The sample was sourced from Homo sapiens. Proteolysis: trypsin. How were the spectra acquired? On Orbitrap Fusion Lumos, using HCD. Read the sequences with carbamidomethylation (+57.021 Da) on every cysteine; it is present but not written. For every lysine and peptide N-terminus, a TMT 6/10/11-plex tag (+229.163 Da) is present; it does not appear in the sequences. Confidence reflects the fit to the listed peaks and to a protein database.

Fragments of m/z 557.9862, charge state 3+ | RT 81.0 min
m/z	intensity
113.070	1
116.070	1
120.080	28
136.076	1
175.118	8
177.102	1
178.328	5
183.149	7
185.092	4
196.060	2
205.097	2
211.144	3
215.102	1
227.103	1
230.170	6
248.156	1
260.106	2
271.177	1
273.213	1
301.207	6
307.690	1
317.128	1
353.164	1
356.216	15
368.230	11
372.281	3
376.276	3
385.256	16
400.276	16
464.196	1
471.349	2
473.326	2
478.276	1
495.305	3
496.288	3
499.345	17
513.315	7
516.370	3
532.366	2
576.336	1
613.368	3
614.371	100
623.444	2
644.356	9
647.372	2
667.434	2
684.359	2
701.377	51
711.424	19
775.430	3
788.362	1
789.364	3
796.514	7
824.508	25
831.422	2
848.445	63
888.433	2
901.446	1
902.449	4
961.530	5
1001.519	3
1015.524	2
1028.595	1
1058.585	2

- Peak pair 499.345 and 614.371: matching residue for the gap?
  They sit 115.026 apart, and that matches aspartate (D) (residue mass 115.027).

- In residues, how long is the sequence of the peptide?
  13 amino acid residues.

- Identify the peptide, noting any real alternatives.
  AVVDPLFGMQPIR (0.99)

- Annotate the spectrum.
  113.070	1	?
116.070	1	?
120.080	28	imm(F)
136.076	1	?
175.118	8	y1
177.102	1	FG-CO internal
178.328	5	?
183.149	7	PL-CO internal
185.092	4	?
196.060	2	?
205.097	2	FG internal
211.144	3	PL internal
215.102	1	VD internal
227.103	1	?
230.170	6	cleaved tag
248.156	1	?
260.106	2	MQ internal
271.177	1	y2-NH3
273.213	1	a1
301.207	6	b1
307.690	1	?
317.128	1	GMQ internal
353.164	1	?
356.216	15	?
368.230	11	y3-NH3
372.281	3	a2
376.276	3	?
385.256	16	y3
400.276	16	b2
464.196	1	FGMQ internal
471.349	2	a3
473.326	2	?
478.276	1	?
495.305	3	y4-H2O
496.288	3	y4-NH3
499.345	17	b3
513.315	7	y4
516.370	3	?
532.366	2	?
576.336	1	?
613.368	3	?
614.371	100	b4
623.444	2	?
644.356	9	y5
647.372	2	?
667.434	2	?
684.359	2	?
701.377	51	y6
711.424	19	b5
775.430	3	?
788.362	1	?
789.364	3	?
796.514	7	a6
824.508	25	b6
831.422	2	y7-NH3
848.445	63	y7
888.433	2	?
901.446	1	?
902.449	4	?
961.530	5	y8
1001.519	3	?
1015.524	2	?
1028.595	1	b8
1058.585	2	y9

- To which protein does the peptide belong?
  Asparagine synthetase [glutamine-hydrolyzing] (ASNS, P08243), residues 51 to 63.

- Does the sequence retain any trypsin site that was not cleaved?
  No.